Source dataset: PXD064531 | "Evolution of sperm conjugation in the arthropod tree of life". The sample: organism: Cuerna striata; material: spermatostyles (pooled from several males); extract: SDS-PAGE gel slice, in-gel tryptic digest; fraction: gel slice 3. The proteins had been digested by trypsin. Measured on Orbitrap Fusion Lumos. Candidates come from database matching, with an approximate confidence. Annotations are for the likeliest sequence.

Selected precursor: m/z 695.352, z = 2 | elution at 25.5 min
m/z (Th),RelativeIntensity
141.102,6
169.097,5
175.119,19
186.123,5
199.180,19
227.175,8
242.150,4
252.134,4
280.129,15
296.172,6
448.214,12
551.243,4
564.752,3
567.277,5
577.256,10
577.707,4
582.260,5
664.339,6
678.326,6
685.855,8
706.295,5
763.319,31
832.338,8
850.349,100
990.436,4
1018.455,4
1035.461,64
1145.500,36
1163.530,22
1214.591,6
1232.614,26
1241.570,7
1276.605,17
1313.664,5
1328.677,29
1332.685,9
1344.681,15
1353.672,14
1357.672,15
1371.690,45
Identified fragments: {"y(1)": 175.119, "y(4)": 448.214, "y(5)": 577.256, "y(6)": 706.295, "y(7)": 763.319, "y(8)": 850.349, "y(9)": 1035.461, "y(10)": 1163.530, "y(10)^2": 582.260, "y(11)": 1276.605, "b(2)": 227.175, "y(8)-18": 832.338, "y(10)-18": 1145.500, "a(2)": 199.180, "internal-LQ": 242.150}
Peptide matches: {"LLQK[Carbamidomethyl]SGEETGDR": "90%"}
Calculated monoisotopic mass: 1388.6896 Da
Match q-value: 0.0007
From protein: Cytosol aminopeptidase (g.14109, A0A1B6FE83)
Residues: 426-437